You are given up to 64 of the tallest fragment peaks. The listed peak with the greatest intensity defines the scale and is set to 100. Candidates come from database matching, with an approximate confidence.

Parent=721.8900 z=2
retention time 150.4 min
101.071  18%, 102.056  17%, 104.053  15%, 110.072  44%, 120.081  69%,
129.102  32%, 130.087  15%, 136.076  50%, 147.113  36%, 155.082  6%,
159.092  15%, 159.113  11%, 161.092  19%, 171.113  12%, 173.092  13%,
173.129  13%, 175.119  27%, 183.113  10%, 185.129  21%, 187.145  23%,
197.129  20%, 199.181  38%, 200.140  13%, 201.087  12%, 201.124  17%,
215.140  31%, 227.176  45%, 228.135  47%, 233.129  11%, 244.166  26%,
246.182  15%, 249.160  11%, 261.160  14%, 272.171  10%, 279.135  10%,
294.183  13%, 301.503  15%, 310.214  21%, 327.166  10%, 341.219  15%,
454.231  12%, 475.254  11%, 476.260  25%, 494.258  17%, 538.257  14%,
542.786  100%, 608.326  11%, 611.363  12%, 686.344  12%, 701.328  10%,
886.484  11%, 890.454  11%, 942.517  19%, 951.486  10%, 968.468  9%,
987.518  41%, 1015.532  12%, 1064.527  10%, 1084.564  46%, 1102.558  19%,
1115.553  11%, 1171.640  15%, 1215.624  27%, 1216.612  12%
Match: INLSEFQHVISR
Conf.: high
Elemental formula: C64H103N19O19
Mass error: -1.6 ppm
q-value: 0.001
Termini: one end was not made by the enzyme
Order not shown by the fragments: I1-N2, F6-Q7, H8-S11
Assigned peaks: {"y9-H2O++": 542.786, "imm(F)": 120.081, "b2": 228.135, "y9-H2O": 1084.564, "imm(H)": 110.072, "y1": 175.119, "y9": 1102.558, "imm(Q)": 101.071, "imm(E)": 102.056, "b3": 341.219, "a2": 200.140, "y8": 1015.532, "b6-H2O": 686.344, "y5": 611.363, "y7": 886.484, "y10++": 608.326}

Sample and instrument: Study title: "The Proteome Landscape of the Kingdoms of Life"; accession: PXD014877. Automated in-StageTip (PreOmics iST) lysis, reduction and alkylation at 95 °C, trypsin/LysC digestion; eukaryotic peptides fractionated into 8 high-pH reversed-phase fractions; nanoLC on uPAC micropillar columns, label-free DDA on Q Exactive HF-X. Experimental condition: organism: Gallus gallus; fraction: high-pH fraction 7. Protease: trypsin. Spectra were acquired by HCD fragmentation.